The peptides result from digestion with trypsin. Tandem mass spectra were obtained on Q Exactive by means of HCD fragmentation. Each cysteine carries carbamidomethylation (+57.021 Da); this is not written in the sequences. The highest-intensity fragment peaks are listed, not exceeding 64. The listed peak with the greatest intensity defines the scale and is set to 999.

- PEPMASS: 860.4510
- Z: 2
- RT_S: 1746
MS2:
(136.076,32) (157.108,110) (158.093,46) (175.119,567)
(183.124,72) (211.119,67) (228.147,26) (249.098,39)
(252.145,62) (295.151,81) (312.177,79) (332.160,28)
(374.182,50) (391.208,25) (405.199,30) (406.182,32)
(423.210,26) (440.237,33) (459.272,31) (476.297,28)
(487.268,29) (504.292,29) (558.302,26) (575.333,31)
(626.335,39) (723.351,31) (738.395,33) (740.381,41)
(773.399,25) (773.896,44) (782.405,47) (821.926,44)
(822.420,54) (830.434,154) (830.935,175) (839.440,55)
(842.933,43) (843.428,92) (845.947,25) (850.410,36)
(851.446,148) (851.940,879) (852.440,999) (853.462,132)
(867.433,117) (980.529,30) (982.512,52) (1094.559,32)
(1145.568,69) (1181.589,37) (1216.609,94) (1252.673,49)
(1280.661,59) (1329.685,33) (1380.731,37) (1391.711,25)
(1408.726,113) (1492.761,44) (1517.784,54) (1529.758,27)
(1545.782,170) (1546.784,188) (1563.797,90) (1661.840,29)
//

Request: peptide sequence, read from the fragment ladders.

For precursor m/z 860.4510 and charge 2+: neutral mass 1718.887 Da.

y ions in order from the C-terminus, measured from water plus a proton (19.018):
y1 175.119: +156.101 = R
y2 312.177: +137.058 = H
y3 440.237: +128.060 = Q
y ion 626.335: +186.098 = perhaps W, or S + V (order unknown)
y ion 740.381: +114.046 = N
y ion 853.462: +113.081 = L/I
y ion 982.512: +129.050 = E
y ion 1145.568: +163.056 = Y
y ion 1216.609: +71.041 = A
y ion 1329.685: +113.076 = L/I
y ion 1492.761: +163.076 = Y
y ion 1563.797: +71.036 = A
Intact peptide (MH+) less the final y ion: 156.10 = R

Series: b; read from: N-terminus; start: a proton (1.007):
b2 228.147: +227.140 = perhaps A + R, or L/I + N, or Q + V (order unknown)
b3 391.208: +163.061 = Y
b4 504.292: +113.084 = L/I
b5 575.333: +71.041 = A
b6 738.395: +163.062 = Y
b7 867.433: +129.038 = E
b8 980.529: +113.096 = L/I
b9 1094.559: +114.030 = N
b10 1181.589: +87.030 = S
b11 1280.661: +99.072 = V
b12 1408.726: +128.065 = Q
b13 1545.782: +137.056 = H
MH+ - H2O - last b ion: 156.10 = R

Sequence matched: RAYIAYELNSVQHR (theoretical mass 1718.885 Da). The steps do not tell L from I, so the letters chosen there are not shown by the ladders.

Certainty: 0.99
Identified fragments: 136.076 immonium Y; 157.108 y1-H2O; 158.093 y1-NH3; 175.119 y1; 211.119 b2-NH3; 228.147 b2; 295.151 y2-NH3; 312.177 y2; 374.182 b3-NH3; 391.208 b3; 423.210 y3-NH3; 440.237 y3; 476.297 a4; 487.268 b4-NH3; 504.292 b4; 558.302 b5-NH3; 575.333 b5; 626.335 y5; 723.351 y6-NH3; 738.395 b6; 740.381 y6; 773.399 b13++; 773.896 y13-NH3++; 782.405 y13++; 839.440 a7; 850.410 b7-NH3; 851.446 parent-H2O++; 851.940 parent-NH3++; 852.440 parent-NH3++ 13C; 853.462 y7; 867.433 b7; 980.529 b8; 982.512 y8; 1094.559 b9; 1145.568 y9; 1181.589 b10; 1216.609 y10; 1252.673 a11; 1280.661 b11; 1329.685 y11; 1380.731 a12; 1391.711 b12-NH3; 1408.726 b12; 1492.761 y12; 1517.784 a13; 1545.782 b13; 1546.784 y13-NH3; 1563.797 y13